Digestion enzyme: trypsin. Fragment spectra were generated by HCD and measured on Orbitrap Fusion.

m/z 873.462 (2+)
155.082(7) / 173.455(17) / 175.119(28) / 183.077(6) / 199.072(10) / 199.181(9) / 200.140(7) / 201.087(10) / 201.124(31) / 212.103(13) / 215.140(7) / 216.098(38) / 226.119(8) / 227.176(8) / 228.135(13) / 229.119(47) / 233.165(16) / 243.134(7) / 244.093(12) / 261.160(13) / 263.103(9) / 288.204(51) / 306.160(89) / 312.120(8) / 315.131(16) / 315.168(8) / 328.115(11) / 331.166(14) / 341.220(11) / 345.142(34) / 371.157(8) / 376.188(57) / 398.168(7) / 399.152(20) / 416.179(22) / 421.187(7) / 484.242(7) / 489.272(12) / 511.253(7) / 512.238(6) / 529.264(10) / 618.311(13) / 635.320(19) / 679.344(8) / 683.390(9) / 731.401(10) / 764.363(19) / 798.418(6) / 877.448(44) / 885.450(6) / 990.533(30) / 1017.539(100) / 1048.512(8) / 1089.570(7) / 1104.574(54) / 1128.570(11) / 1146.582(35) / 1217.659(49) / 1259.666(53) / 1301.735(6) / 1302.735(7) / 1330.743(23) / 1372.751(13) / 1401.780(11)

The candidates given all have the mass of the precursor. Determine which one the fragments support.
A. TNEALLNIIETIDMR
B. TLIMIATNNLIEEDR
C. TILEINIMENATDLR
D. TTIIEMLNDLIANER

A, i.e. TNEALLNIIETIDMR. b and y ions with a match: 15 for A, 2 for B, 3 for C and 1 for D.

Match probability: 99%
Fragment ions:
175.119: y1
183.077: EA-18 internal
199.072: b2-17
199.181: LL-28 internal
200.140: LN-28 internal
201.087: EA internal
201.124: ID-28 internal
215.140: TI internal
216.098: b2
227.176: LL internal
228.135: LN internal
229.119: ID internal
243.134: IE internal
244.093: NE internal
306.160: y2
315.131: NEA internal
328.115: b3-17
341.220: LLN internal
345.142: b3
398.168: b4-18
399.152: b4-17
416.179: b4
421.187: y3
511.253: b5-18
512.238: b5-17
529.264: b5
635.320: y5
764.363: y6
877.448: y7
990.533: y8
1104.574: y9
1217.659: y10
1330.743: y11
1401.780: y12